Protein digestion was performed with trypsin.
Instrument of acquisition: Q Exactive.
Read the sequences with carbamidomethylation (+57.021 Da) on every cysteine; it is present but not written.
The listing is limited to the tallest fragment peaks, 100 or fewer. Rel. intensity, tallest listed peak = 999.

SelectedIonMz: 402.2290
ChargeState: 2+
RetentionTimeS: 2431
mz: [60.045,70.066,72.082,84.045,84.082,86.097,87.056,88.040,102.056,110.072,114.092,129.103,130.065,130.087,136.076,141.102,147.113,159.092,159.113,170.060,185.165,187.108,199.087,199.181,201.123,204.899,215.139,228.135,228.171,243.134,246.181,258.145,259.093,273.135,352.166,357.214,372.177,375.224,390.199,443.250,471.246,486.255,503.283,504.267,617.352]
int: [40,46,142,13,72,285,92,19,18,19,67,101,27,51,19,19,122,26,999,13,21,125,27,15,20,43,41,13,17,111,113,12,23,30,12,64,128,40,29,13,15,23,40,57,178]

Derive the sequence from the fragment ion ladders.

From precursor m/z 402.2290 and charge 2+, the neutral mass comes to 802.443 Da.

y ladder, read from the C-terminal end, beginning with water plus a proton (19.018):
y1 147.113: +128.095 = K
y2 246.181: +99.068 = V
y3 375.224: +129.043 = E
y4 504.267: +129.043 = E
y5 617.352: +113.085 = L/I
Whole peptide (MH+) minus the last y ion: 186.10 = perhaps W, or S + V (order unknown)

Result: <gap 186.10>LEEVK, incomplete where a mass is shown. I and L are not distinguished.

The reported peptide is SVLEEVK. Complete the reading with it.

The gap of 186.10 is SV, calculated 186.100.
Calculated mass 802.444 Da; observed 802.443 Da.

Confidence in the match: 98%
Assigned peaks: a1 (60.045) | Imm-V (72.082) | Imm-E-18 (84.045) | Imm-K-17 (84.082) | Imm-L/I (86.097) | Imm-E (102.056) | y1-18 (129.103) | y1-17 (130.087) | y1 (147.113) | a2 (159.113) | b2 (187.108) | internal-LE-28 (215.139) | y2-18 (228.171) | internal-LE (243.134) | y2 (246.181) | internal-EE (259.093) | y3-18 (357.214) | internal-LEE (372.177) | y3 (375.224) | internal-VLEE (471.246) | y4-18 (486.255) | y4 (504.267) | y5 (617.352)